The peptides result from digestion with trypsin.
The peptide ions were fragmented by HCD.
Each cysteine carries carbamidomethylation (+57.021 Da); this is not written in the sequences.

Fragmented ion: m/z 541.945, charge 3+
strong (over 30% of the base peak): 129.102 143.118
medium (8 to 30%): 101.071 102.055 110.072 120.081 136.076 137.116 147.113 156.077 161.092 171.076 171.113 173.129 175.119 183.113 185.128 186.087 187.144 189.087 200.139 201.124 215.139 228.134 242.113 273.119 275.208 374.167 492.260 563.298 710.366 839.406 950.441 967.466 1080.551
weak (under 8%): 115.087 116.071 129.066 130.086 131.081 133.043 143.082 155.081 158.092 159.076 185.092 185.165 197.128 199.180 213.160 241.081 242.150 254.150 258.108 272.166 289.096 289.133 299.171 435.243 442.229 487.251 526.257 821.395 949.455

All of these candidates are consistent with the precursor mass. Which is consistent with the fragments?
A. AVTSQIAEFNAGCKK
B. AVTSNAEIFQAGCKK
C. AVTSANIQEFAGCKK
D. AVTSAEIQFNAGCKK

Best fit: C

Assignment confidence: 0.99
Peak assignments: 101.071: immonium Q | 102.055: immonium E | 120.081: immonium F | 129.066: internal AG | 129.102: y1-18 | 130.086: y1-17 | 131.081: internal SA-28 | 133.043: immonium C(cam) | 143.118: a2 | 147.113: y1 | 158.092: internal AN-28 | 159.076: internal SA | 161.092: internal TS-28 | 171.076: internal TS-18 | 171.113: b2 | 173.129: internal VT-28 | 183.113: internal VT-18 | 186.087: internal AN | 189.087: internal TS | 200.139: internal NI-28 | 201.124: internal VT | 228.134: internal NI | 242.150: internal IQ | 254.150: b3-18 | 258.108: internal QE | 273.119: internal SAN | 275.208: y2 | 289.096: internal AGC | 289.133: internal CK | 299.171: internal ANI | 374.167: internal TSAN | 435.243: y3 | 492.260: y4 | 526.257: b6-18 | 563.298: y5 | 710.366: y6 | 821.395: y7-18 | 839.406: y7 | 949.455: y8-18 | 950.441: y8-17 | 967.466: y8 | 1080.551: y9